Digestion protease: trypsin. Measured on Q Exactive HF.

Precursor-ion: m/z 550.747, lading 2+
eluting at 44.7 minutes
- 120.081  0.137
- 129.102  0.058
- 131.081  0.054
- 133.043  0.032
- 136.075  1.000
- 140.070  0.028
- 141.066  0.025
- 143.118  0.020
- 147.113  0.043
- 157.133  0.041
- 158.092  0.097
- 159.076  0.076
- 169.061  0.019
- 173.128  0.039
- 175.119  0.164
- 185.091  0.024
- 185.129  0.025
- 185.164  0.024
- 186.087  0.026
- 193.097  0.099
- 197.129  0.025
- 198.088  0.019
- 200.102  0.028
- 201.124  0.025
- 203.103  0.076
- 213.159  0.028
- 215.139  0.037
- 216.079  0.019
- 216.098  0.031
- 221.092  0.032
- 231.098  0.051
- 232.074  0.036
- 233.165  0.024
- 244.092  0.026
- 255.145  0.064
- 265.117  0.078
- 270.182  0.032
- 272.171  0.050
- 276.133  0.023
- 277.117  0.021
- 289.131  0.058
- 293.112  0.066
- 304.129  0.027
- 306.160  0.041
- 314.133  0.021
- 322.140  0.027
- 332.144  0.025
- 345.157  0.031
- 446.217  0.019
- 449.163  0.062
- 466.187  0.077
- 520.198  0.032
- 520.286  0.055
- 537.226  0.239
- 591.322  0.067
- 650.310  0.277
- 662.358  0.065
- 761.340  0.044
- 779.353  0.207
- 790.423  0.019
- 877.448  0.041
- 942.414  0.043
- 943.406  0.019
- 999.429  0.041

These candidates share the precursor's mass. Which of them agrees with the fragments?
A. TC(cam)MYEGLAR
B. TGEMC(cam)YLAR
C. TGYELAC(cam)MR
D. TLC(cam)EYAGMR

TGYELAC(cam)MR, listed as C.

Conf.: confident
Ions assigned:
mz,ion
131.081,a2
133.043,imm(C(cam))
136.075,imm(Y)
141.066,b2-18
157.133,int(LA-28)
158.092,y1-17
159.076,b2
175.119,y1
185.129,int(LA)
193.097,int(GY-28)
221.092,int(GY)
232.074,int(AC(cam))
265.117,int(YE-28)
289.131,y2-17
293.112,int(YE)
304.129,b3-18
306.160,y2
322.140,b3
345.157,int(LAC(cam))
449.163,y3-17
466.187,y3
520.198,y4-17
537.226,y4
650.310,y5
761.340,y6-18
779.353,y6
942.414,y7
999.429,y8